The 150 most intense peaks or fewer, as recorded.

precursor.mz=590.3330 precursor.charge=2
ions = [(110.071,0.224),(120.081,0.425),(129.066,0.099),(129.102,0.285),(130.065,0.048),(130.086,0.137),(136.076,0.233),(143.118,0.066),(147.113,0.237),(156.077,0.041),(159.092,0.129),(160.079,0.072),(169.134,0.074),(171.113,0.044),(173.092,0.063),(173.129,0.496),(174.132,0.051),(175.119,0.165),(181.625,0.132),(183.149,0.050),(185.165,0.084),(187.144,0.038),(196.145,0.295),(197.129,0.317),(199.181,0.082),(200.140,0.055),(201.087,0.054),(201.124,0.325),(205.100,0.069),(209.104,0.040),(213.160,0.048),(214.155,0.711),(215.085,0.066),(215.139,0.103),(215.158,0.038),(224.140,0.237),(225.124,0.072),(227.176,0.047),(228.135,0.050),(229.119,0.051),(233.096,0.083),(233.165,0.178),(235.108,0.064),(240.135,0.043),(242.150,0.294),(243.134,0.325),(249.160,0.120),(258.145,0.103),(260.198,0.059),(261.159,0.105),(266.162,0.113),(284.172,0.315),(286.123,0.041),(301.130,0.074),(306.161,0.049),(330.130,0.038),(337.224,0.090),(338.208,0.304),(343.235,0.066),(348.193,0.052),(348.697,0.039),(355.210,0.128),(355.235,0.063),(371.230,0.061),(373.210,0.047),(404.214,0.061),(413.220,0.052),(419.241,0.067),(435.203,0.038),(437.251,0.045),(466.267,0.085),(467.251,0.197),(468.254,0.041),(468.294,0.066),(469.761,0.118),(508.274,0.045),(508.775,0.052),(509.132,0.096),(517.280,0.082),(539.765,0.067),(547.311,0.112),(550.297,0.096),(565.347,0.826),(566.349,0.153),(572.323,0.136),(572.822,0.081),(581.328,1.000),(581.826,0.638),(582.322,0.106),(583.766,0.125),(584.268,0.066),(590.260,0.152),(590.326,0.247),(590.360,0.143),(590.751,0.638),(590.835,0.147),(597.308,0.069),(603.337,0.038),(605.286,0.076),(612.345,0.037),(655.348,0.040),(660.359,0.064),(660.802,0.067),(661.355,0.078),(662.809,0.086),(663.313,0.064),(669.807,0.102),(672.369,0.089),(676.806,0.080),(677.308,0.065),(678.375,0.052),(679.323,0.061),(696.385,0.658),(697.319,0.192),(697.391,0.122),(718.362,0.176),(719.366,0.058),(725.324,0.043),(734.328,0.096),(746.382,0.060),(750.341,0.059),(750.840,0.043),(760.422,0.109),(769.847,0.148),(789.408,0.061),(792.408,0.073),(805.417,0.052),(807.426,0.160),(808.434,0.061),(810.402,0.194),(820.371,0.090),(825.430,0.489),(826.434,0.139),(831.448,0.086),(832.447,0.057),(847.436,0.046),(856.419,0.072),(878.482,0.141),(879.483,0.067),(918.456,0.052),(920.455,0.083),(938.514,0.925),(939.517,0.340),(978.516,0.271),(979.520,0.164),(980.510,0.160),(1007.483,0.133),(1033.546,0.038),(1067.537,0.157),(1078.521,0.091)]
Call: QILEMPLAHK
Estimated confidence: 99%
Modifications: none | Calculated mass: 1178.6482 Da | Error: +2.8 ppm | Matched intensity: 49% | Cleavages seen: 8 of 9 | Precursor neutral mass: 1178.651 Da | Residues the ladder does not order: Q1-I2
Peaks accounted for: prec-H2O^2 = 581.328; y8 = 938.514; y5 = 565.347; a2 = 214.155; y6 = 696.385; prec-H2O^2 M+1 = 581.826; y7 = 825.430; y8 M+1 = 939.517; int. LE = 243.134; y2 = 284.172; b3-NH3 = 338.208; b2 = 242.150; y1-H2O = 129.102; y1 = 147.113; b2-H2O = 224.140; immonium H = 110.071; b4-NH3 = 467.251; y7-H2O = 807.426; y5 M+1 = 566.349; b8-H2O = 878.482; y7 M+1 = 826.434; y1-NH3 = 130.086; y3 = 355.210; y6 M+1 = 697.391; y8^2 = 469.761; y2-H2O = 266.162; int. LE-CO = 215.139; b3-H2O = 337.224; b4-H2O = 466.267; b9^2 = 517.280; int. IL-CO = 199.181; b2-NH3 = 225.124; b5-H2O = 597.308; b8-H2O M+1 = 879.483; int. PLAH = 419.241; y4 = 468.294; b3 = 355.235; y7-H2O M+1 = 808.434; y7-H2O^2 = 404.214; b9-H2O^2 M+1 = 508.775; y7^2 = 413.220; int. IL = 227.176; b9-H2O^2 = 508.274; b4-NH3 M+1 = 468.254; int. AH = 209.104; b9 = 1033.546; a2 M+1 = 215.158

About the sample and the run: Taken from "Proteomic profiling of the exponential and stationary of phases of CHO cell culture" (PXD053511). Biological source: Cricetulus griseus. Cells treated briefly with cycloheximide, pelleted, RIPA lysis with sonication, semi-automated SP3 tryptic digestion; nano-LC C18 (50 cm PepMap) 140 min gradient, Orbitrap Eclipse positive-mode DDA with HCD, Orbitrap MS2. Experimental condition: strain: CHO-K1GS (non-antibody producing); material: cell pellet; medium: CD FortiCHO with 4 mM L-glutamine; treatment: cycloheximide before harvest; dose: 100 µg/ml for 5 min; time: 96 h (exponential phase). Digestion: trypsin. Measured on Orbitrap Eclipse (HCD).